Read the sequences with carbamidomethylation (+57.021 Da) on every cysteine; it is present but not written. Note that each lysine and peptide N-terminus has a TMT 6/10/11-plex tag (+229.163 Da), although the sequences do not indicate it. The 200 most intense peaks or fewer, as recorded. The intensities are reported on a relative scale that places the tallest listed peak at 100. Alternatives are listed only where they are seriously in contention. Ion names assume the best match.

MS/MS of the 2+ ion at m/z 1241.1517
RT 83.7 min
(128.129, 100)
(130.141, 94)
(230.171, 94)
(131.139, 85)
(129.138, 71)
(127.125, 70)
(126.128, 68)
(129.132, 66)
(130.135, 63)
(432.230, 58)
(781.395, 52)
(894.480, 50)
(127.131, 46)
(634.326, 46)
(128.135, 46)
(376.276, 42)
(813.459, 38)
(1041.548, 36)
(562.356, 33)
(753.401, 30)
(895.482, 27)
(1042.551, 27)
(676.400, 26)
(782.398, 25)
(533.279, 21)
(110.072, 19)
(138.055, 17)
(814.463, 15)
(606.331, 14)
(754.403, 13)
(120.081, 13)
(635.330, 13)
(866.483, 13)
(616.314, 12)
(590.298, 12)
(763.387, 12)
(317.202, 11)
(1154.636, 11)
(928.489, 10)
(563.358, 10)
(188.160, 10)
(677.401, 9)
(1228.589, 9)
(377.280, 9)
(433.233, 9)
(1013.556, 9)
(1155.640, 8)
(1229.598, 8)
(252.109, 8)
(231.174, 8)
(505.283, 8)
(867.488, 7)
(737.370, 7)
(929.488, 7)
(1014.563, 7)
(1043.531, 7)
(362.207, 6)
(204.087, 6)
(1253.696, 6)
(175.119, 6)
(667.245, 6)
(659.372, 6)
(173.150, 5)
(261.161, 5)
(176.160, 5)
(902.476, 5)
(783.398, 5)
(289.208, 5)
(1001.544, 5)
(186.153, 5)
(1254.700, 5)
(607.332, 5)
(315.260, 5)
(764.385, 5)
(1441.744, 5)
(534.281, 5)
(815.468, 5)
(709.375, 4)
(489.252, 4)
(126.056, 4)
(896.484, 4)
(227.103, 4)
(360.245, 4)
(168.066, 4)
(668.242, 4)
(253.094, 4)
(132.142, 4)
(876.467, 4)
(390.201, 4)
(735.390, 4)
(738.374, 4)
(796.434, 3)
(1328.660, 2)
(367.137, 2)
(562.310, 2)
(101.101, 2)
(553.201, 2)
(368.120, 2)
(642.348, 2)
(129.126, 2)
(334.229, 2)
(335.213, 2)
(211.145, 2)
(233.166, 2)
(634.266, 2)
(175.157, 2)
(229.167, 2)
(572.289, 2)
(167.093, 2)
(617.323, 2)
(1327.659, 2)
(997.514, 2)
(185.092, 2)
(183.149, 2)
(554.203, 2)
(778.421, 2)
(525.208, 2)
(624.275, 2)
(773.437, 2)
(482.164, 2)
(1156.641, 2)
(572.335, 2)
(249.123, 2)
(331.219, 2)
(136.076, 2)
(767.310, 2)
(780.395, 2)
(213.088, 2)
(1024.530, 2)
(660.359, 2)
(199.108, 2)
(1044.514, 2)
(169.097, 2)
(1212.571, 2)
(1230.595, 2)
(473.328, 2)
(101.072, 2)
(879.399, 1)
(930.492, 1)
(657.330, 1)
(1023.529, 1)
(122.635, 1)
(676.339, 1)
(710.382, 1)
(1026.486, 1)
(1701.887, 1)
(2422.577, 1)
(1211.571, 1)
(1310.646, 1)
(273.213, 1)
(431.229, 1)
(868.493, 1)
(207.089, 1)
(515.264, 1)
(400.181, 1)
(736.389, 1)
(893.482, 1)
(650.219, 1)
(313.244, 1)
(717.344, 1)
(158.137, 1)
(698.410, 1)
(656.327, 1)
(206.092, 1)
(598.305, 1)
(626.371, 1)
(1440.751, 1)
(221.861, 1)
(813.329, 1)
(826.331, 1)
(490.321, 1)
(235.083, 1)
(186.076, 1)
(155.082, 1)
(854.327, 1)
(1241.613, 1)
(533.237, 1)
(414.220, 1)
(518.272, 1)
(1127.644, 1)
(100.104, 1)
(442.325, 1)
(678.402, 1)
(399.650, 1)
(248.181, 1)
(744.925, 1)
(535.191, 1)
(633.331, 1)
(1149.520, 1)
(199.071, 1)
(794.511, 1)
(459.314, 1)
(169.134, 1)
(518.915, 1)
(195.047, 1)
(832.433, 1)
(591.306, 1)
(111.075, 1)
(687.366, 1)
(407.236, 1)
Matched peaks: reporter ion at 128.129 | reporter ion at 130.141 | cleaved tag at 230.171 | reporter ion at 131.139 | reporter ion at 129.138 | reporter ion at 127.125 | reporter ion at 126.128 | reporter ion at 129.132 | reporter ion at 130.135 | b2 at 432.230 | b5 at 781.395 | b6 at 894.480 | reporter ion at 127.131 | b4 at 634.326 | reporter ion at 128.135 | y1 at 376.276 | y4 at 813.459 | b7 at 1041.548 | y2 at 562.356 | a5 at 753.401 | b6 13C at 895.482 | b7 13C at 1042.551 | y3 at 676.400 | b5 13C at 782.398 | b3 at 533.279 | immonium H at 110.072 | y4 13C at 814.463 | a4 at 606.331 | a5 13C at 754.403 | immonium F at 120.081 | b4 13C at 635.330 | a6 at 866.483 | b4-H2O at 616.314 | b5-H2O at 763.387 | b1 at 317.202 | b8 at 1154.636 | y5 at 928.489 | y2 13C at 563.358 | y3 13C at 677.401 | y8 at 1228.589 | y1 13C at 377.280 | b2 13C at 433.233 | a7 at 1013.556 | b8 13C at 1155.640 | y8 13C at 1229.598 | internal HN at 252.109 | cleaved tag 13C at 231.174 | a3 at 505.283 | a6 13C at 867.488 | y5 13C at 929.488 | a7 13C at 1014.563 | internal TFL at 362.207 | b9 at 1253.696 | y3-NH3 at 659.372 | internal FL at 261.161 | b5 13C2 at 783.398 | a1 at 289.208 | b9 13C at 1254.700 | a4 13C at 607.332 | b5-H2O 13C at 764.385 | b3 13C at 534.281 | y4 13C2 at 815.468 | b6 13C2 at 896.484 | internal DH at 253.094 | reporter ion 13C at 132.142 | b6-H2O at 876.467 | y4-NH3 at 796.434 | y9 13C at 1328.660 | internal DHN at 367.137 | internal DDH at 368.120 | reporter ion at 129.126 | internal FL-CO at 233.166 | b4-H2O 13C at 617.323 | y9 at 1327.659 | internal DDHN at 482.164 | b8 13C2 at 1156.641 | internal TF at 249.123 | b7-H2O 13C at 1024.530 | b16-H2O 2+ at 1044.514 | y8-NH3 13C at 1212.571 | y8 13C2 at 1230.595 | immonium Q at 101.072 | y5 13C2 at 930.492 | b7-H2O at 1023.529 | y6-NH3 at 1026.486 | y8-NH3 at 1211.571 | y9-NH3 at 1310.646 | a6 13C2 at 868.493 | b3-H2O at 515.264 | internal VGQD at 400.181 | y10 at 1440.751 | b2-H2O at 414.220 | y3 13C2 at 678.402 | immonium H 13C at 111.075
Leading candidate: SDTTFLFLVGQDDHNWK, probability 0.99
Mods: only the fixed ones | Bond coverage: 14 of 16 | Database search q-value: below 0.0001

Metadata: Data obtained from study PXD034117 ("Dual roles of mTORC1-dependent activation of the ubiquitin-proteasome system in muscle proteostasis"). Sample species: Mus musculus. Experimental condition: material: skeletal muscle. Enzymatic digestion was performed using trypsin. Measurements were performed with Q Exactive HF as the instrument.